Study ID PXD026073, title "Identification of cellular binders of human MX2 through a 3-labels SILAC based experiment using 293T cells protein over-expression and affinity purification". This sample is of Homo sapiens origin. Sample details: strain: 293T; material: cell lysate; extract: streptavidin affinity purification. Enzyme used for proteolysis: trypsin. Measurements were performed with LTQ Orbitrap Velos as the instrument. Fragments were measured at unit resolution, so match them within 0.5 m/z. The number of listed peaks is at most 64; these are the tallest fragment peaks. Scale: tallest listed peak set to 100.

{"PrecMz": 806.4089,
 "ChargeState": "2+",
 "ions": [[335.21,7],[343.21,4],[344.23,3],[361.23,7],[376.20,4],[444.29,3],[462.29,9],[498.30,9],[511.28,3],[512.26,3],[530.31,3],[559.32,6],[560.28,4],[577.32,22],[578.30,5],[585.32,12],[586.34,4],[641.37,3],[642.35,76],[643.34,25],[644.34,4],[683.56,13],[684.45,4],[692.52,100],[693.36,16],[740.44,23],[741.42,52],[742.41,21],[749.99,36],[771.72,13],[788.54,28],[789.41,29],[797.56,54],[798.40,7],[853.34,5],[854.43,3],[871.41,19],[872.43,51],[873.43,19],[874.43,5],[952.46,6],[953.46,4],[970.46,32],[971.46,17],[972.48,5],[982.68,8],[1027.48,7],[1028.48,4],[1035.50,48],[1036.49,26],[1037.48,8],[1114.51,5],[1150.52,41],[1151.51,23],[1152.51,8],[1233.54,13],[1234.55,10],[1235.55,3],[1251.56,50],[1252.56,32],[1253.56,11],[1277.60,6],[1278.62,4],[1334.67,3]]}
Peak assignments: 335.21: y3, 498.30: y4, 585.32: y5, 642.35: y6, 741.42: y7, 872.43: y8, 1035.50: y9, 1150.52: y10, 1251.56: y11, 692.52: y12^2, 749.99: y13^2, 361.23: b3, 462.29: b4, 577.32: b5, 740.44: b6, 871.41: b7, 970.46: b8, 1027.48: b9, 1114.51: b10, 1277.60: b11, 1334.67: b12, 1233.54: y11-H2O, 683.56: y12-H2O^2, 343.21: b3-H2O, 444.29: b4-H2O, 559.32: b5-H2O, 853.34: b7-H2O, 952.46: b8-H2O, 797.56: precursor-H2O^2, 578.30: b5 13C, 586.34: y5 13C, 643.34: y6 13C, 742.41: y7 13C, 873.43: y8 13C, 971.46: b8 13C, 1028.48: b9 13C, 1036.49: y9 13C, 1151.51: y10 13C, 1252.56: y11 13C, 1278.62: b11 13C
Sequence: IDK(+4)TDYMVGSYGPR(+6)
Confidence in the match: 0.99
Lower-ranked matches: n/a
Formula: C64[13C]6H104[2H]4N18O23S | Explained intensity: 83% | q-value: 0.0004 | Protein: Rho GDP-dissociation inhibitor 1 (ARHGDIA, P52565) | Location: 139-152 | Residues whose order the peaks leave open: P13-R14